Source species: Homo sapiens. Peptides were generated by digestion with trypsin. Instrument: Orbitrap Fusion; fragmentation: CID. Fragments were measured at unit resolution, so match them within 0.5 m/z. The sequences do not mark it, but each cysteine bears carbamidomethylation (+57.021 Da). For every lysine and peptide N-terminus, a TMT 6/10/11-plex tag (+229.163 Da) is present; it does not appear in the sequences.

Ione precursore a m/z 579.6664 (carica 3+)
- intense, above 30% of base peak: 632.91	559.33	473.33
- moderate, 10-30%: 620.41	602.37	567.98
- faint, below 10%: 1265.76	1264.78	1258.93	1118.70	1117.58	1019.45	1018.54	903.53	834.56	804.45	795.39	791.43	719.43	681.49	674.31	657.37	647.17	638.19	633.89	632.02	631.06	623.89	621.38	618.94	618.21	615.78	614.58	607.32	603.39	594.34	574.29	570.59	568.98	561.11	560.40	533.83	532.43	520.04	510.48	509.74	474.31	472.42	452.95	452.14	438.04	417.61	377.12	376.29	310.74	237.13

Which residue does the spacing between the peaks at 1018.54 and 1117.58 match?
Taking the difference yields 99.04, in agreement with valine (V), residue mass 99.07.

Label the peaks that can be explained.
{"y3(2+)": 310.74, "b5(2+)": 452.14, "y2": 473.33, "y2+i": 474.31, "b6(2+)": 509.74, "b7(2+)": 559.33, "y3-H2O": 602.37, "y3": 620.41, "y3+i": 621.38, "b8(2+)": 632.91, "y5": 834.56, "b5": 903.53, "b6": 1018.54, "b6+i": 1019.45, "b7": 1117.58, "b7+i": 1118.70, "b8": 1264.78, "b8+i": 1265.76}

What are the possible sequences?
1. LQM[Oxidation]WVDVFPK | 99%